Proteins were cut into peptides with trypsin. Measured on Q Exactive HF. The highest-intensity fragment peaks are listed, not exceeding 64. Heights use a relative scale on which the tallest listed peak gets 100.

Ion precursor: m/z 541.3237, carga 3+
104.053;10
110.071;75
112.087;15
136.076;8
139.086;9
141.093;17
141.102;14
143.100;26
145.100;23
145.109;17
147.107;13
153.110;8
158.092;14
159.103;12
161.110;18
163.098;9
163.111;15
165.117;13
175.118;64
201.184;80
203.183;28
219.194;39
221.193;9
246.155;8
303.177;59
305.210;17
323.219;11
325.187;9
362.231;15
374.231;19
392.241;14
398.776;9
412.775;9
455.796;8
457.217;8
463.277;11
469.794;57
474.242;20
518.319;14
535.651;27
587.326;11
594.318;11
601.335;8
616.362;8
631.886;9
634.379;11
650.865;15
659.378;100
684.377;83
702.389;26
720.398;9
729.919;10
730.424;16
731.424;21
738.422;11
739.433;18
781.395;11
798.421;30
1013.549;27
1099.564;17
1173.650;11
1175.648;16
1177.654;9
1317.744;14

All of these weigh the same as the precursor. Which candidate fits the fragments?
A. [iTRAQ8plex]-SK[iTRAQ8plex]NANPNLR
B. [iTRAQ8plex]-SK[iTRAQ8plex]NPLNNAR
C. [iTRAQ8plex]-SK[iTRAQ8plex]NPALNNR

The answer is B, [iTRAQ8plex]-SK[iTRAQ8plex]NPLNNAR.

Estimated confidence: near certain
Peak labels: y6 (684.377), y1 (175.118), b3^2 (469.794), y7 (798.421), precursor-NH3^3 (535.651), y4 (474.242), intact tag (305.210), imm(R-NH3) (112.087), y1-NH3 (158.092), b1 (392.241), b4^2 (518.319), y5 (587.326), y7-NH3 (781.395), int(NPL) (325.187), b2^2 (412.775), b6^2 (631.886), y2 (246.155), y4-NH3 (457.217)